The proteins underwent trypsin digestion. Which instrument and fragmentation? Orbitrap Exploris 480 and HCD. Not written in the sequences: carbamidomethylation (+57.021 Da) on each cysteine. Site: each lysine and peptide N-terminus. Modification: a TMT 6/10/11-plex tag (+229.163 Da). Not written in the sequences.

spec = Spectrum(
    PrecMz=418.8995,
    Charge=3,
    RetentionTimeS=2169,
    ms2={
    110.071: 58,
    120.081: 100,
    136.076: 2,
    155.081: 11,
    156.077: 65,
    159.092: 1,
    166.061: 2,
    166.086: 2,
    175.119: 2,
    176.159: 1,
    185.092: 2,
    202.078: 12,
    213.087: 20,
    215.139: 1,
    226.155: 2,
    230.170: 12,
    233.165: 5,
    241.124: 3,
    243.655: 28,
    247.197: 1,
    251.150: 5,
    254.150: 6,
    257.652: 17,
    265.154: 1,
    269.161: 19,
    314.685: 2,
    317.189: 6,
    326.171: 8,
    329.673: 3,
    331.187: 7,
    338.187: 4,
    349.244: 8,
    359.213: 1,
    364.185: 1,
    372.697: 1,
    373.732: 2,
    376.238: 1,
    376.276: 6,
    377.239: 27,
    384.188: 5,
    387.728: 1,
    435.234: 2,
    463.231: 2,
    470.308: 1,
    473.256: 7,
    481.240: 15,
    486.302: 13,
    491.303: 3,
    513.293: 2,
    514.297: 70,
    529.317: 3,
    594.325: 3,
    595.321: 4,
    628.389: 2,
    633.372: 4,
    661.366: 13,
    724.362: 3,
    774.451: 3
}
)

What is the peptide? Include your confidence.
FHFLPDLH
Posterior probability: 99%
Could also be: nothing close

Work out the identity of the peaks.
- 110.071: imm(H)
- 120.081: imm(F)
- 156.077: y1
- 185.092: int. PD-CO
- 213.087: int. PD
- 230.170: whole tag
- 241.124: y4^2
- 251.150: y2-H2O
- 257.652: b2^2
- 269.161: y2
- 326.171: int. LPD
- 331.187: b3^2
- 349.244: a1
- 377.239: b1
- 384.188: y3
- 387.728: b4^2
- 463.231: y4-H2O
- 481.240: y4
- 486.302: a2
- 514.297: b2
- 594.325: y5
- 633.372: a3
- 661.366: b3
- 774.451: b4